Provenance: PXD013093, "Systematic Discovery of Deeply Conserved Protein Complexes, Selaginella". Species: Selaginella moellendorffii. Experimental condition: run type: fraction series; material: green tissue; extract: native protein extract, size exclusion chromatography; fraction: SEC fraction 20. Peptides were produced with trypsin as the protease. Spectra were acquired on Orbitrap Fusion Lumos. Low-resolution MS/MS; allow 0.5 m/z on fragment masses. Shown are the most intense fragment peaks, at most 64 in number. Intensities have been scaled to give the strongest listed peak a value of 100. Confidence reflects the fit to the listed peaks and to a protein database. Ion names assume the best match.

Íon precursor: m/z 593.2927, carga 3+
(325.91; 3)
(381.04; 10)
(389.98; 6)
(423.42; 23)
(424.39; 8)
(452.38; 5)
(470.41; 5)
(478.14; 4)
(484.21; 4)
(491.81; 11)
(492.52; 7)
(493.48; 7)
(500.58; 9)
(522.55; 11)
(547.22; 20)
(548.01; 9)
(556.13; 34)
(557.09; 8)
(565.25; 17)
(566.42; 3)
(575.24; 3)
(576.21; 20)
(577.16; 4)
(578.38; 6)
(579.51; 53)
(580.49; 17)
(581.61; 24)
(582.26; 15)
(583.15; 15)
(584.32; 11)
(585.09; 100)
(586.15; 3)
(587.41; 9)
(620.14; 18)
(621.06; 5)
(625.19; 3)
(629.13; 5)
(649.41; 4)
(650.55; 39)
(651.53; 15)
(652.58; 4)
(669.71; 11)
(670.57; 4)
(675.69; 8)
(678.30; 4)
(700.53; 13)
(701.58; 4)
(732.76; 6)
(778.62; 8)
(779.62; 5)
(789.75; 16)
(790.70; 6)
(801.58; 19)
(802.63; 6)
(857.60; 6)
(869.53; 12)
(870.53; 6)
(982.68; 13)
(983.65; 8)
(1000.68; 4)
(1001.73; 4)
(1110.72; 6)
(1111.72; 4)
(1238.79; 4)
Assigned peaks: y3 +FTR at 423.42, y4 +V at 522.55, y5 +G at 579.51, y6 +A at 650.55, y7 +Q at 778.62, y7²⁺ at 389.98, y11²⁺ at 625.19, y12²⁺ +T at 675.69, y13²⁺ +N at 732.76, y14²⁺ +N at 789.75, b9 at 1000.68, b10²⁺ +Q at 565.25, b12²⁺ +AG at 629.13, b6-H2O at 649.41, b8-H2O at 869.53, b9-H2O at 982.68, b9-H2O²⁺ at 491.81, b10-H2O at 1110.72, b12-H2O at 1238.79, b12-H2O²⁺ at 620.14, b13-H2O²⁺ at 669.71, b10-H2O²⁺ or y10²⁺ at 556.13, precursor-H2O³⁺ at 587.41, y3 isotope at 424.39, y5 isotope at 580.49, y6 isotope at 651.53, y7 isotope at 779.62, b9-H2O isotope at 983.65
Top hit: EANNTHYGLQAGVFTR 99%
Modifications: none
Molecular formula: C77H116N24O25
Calculated monoisotopic mass: 1776.8543 Da
Precursor mass error: +1.1 ppm
Intensity explained: 50%
Cleavages seen: 9 of 15
Precursor neutral mass: 1776.856 Da